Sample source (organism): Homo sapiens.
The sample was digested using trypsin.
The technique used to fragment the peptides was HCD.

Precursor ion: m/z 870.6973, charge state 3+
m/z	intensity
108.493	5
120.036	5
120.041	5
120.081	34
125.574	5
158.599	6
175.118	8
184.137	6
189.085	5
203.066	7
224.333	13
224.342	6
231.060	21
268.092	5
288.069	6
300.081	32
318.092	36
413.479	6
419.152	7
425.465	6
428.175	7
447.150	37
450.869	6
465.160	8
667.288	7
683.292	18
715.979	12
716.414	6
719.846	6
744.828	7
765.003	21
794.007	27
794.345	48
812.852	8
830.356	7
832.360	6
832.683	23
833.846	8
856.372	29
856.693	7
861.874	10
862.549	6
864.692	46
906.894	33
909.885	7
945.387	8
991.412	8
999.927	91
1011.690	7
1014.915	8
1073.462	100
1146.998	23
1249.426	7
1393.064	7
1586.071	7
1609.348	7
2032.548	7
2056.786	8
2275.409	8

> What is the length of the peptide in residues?
It contains 21 residues.

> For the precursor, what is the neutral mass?
First m/z − 1.00728, then × 3: 2609.070 Da.

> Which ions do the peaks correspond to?
- immonium F, 120.081
- y1, 175.118
- int(TS), 189.085
- a2, 203.066
- b2, 231.060
- b3-H2O, 300.081
- b3, 318.092
- b4-H2O, 447.150
- b4, 465.160
- y5, 683.292
- y18+++, 765.003
- y19+++, 794.007
- y19+++ isotope, 794.345
- y12++, 812.852
- y13++, 856.372
- prec-H2O+++, 864.692
- y7, 945.387
- y16-NH3++, 991.412
- y16++, 999.927
- y17++, 1073.462
- y18++, 1146.998

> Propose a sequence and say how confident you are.
DDSFFGETSHNYHKFDSEYER, 99%